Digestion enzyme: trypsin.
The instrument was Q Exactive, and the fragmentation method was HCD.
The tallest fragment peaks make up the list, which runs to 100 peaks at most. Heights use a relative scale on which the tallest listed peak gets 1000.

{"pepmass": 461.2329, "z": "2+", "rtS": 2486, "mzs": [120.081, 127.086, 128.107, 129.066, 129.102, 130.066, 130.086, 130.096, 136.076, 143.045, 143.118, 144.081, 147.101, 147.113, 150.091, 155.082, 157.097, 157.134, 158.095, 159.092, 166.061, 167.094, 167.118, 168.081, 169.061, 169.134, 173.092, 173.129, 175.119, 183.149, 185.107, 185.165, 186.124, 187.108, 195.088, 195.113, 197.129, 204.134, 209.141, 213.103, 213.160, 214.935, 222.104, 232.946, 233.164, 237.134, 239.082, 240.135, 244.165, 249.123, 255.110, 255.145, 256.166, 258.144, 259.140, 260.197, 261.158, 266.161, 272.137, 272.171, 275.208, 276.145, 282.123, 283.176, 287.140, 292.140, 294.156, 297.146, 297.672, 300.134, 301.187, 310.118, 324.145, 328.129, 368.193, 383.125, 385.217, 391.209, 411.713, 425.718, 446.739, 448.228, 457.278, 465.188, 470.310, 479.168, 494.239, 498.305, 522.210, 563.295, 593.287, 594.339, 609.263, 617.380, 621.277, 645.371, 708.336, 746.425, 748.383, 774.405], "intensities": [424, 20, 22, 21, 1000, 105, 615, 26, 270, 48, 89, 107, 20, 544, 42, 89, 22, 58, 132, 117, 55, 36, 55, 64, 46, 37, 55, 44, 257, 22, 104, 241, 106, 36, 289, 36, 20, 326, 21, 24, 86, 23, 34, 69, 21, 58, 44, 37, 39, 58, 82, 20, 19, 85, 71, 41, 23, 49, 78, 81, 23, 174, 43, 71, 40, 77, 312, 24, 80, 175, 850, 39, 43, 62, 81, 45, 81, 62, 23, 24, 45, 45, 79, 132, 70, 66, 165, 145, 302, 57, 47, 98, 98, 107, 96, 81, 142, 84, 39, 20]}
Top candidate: [Delta:H(2)C(2)]-DWHGVPGK - 85%
Calculated monoisotopic mass: 920.4505 Da; Error: +0.9 ppm; Backbone bonds with an ion: 6 of 7; Neutral mass: 920.451 Da; Order taken from the database: D1-W2
Identified fragments: 129.102 y1-H2O+ | 130.086 y1-NH3+ | 147.113 y1+ | 159.092 immonium W | 186.124 y2-H2O+ | 187.108 y2-NH3+ | 204.134 y2+ | 283.176 y3-H2O+ | 294.156 internal HGV | 297.672 y6++ | 300.134 a2+ | 301.187 y3+ | 310.118 b2-H2O+ | 328.129 b2+ | 391.209 internal HGVP | 457.278 y5+ | 465.188 b3+ | 522.210 b4+ | 593.287 a5+ | 594.339 y6+ | 621.277 b5+